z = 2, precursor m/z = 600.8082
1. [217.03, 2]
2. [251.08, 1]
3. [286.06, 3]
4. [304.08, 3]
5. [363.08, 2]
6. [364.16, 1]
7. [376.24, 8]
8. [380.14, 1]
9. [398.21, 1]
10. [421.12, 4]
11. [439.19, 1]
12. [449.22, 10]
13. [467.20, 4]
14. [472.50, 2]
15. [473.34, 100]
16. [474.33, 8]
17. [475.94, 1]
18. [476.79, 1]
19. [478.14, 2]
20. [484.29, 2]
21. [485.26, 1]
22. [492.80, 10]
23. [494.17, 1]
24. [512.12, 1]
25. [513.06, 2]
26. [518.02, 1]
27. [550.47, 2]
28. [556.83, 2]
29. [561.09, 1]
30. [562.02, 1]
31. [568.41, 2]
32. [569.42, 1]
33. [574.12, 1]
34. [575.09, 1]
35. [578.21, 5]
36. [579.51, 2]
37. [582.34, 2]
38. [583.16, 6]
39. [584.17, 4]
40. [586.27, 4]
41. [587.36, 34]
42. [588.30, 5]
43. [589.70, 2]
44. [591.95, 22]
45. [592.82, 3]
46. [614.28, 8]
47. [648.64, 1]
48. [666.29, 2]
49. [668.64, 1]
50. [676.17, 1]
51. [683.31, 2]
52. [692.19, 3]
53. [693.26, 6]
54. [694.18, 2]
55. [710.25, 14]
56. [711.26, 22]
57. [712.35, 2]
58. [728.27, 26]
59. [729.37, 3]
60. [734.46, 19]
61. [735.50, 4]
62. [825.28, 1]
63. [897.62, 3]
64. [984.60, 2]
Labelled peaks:
y1+	376.24
y2+	473.34
y3+	587.36
y4+	734.46
y5+	897.62
y6++	492.80
b3+	304.08
b4+	467.20
b5+	614.28
b6+	728.27
b3-H2O+	286.06
b6-H2O+	710.25
b6-NH3+	711.26
a5+	586.27
b4-H2O+ or y5++	449.22
p-H2O++	591.95
y2+ isotope	474.33
y3+ isotope	588.30
b6-NH3+ isotope	712.35
b6+ isotope	729.37
y4+ isotope	735.50
Potential peptides:
1) TDSYFNPK[TMT6plex] (near certain)
Modified residues: a TMT 6/10/11-plex tag on K8 | Formula: C52[13C]4H82N11[15N]O17 | Calculated mass: 1199.6025 Da | Share of listed intensity explained: 78% | From protein: tRNA (guanine(27)-N(2))-dimethyltransferase (TRMT1L, Q7Z2T5) | Residues whose order the peaks leave open: T1-D2

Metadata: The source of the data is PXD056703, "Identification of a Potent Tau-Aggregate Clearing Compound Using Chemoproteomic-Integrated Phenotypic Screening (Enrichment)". Sample origin: Homo sapiens. Sample conditions: strain: SH-SY5Y; material: cell lysate; extract: streptavidin enrichment of probe-labelled proteins. Enzyme used for proteolysis: trypsin. The spectra come from Orbitrap Fusion Lumos, and fragmentation was by CID. Fragment masses are of low resolution, good to about 0.5 m/z.